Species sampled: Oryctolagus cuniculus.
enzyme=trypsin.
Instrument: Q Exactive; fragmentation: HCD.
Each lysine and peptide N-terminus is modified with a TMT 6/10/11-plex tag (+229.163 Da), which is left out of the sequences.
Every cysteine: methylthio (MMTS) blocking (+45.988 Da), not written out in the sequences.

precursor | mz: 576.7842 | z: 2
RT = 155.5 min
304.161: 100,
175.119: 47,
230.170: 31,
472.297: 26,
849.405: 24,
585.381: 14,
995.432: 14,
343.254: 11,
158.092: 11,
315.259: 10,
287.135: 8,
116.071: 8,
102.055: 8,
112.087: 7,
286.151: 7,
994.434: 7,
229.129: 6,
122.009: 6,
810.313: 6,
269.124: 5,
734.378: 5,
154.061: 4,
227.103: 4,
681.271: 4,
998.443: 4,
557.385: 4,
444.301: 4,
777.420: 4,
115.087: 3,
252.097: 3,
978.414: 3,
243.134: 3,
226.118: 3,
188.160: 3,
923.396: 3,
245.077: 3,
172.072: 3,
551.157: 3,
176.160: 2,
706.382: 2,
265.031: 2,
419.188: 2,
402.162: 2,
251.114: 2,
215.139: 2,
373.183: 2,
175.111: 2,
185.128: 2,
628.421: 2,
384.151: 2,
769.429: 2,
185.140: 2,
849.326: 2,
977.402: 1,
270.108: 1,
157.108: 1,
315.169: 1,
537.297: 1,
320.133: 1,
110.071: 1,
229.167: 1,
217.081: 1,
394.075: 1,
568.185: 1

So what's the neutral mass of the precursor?
The m/z less the proton mass (1.00728), all multiplied by 2, is 1151.554 Da.

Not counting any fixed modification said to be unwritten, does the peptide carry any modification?
No.

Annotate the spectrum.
{"imm(E)": 102.055, "imm(R-NH3)": 112.087, "y1-H2O": 157.108, "y1-NH3": 158.092, "y1": 175.119, "int(EL-CO)": 215.139, "int(DE-CO)": 217.081, "whole tag": 230.170, "int(EL)": 243.134, "int(DE)": 245.077, "int(CD)": 265.031, "y2-H2O": 286.151, "y2-NH3": 287.135, "y2": 304.161, "a1": 315.259, "b1": 343.254, "int(CDE)": 394.075, "y3-NH3": 402.162, "y3": 419.188, "a2": 444.301, "b2": 472.297, "y4-NH3": 551.157, "a3": 557.385, "y4": 568.185, "b3": 585.381, "y5": 681.271, "a4": 706.382, "b4": 734.378, "y6": 810.313, "b5": 849.405}

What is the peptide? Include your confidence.
LELCDER
Match confidence: near certain, 99%

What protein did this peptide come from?
5-cytosine rRNA methyltransferase NSUN4 (NSUN4, A0A5F9DVR6), residues 50 to 56.

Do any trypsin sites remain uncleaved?
Missed sites: 0.

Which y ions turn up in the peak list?
y1, y2, y3, y4, y5 and y6.